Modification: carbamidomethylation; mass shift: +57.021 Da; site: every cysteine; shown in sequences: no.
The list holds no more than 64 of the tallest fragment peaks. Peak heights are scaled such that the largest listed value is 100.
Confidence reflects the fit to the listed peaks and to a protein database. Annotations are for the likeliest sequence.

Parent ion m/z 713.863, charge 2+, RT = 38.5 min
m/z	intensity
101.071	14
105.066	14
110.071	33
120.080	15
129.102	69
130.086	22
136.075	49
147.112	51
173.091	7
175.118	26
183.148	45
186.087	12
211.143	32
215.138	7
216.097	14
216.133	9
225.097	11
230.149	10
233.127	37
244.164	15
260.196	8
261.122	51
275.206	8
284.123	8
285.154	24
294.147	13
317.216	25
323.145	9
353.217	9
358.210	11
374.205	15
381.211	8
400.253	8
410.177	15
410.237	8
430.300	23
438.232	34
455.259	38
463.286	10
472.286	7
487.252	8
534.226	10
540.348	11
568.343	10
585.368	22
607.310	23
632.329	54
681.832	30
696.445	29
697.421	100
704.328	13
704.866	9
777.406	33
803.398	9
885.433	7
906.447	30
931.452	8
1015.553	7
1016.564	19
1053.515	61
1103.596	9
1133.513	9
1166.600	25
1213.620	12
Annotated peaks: 101.07 is imm(Q), 120.08 is imm(F), 129.10 is y(1)-H2O, 130.09 is y(1)-NH3, 136.08 is imm(Y), 147.11 is y(1), 233.13 is a(2), 261.12 is b(2), 275.21 is y(2), 358.21 is PIF internal, 374.21 is b(3), 463.29 is y(4), 487.25 is PIFE internal, 632.33 is y(11)^2, 777.41 is y(7), 906.45 is y(8), 1053.52 is y(9), 1166.60 is y(10)
Possible peptides:
1. YPIFEGQETSKK: 99%
Chemical formula: C65H99N15O21 | Intensity explained: 41% | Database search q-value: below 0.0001 | Observed mass: 1425.711 Da

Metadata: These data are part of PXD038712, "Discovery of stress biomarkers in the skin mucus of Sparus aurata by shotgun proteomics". The sample was prepared from Sparus aurata. Experimental condition: material: skin mucus; treatment: hypoxia. The proteins were cleaved with trypsin. What were the spectra measured on? Q Exactive.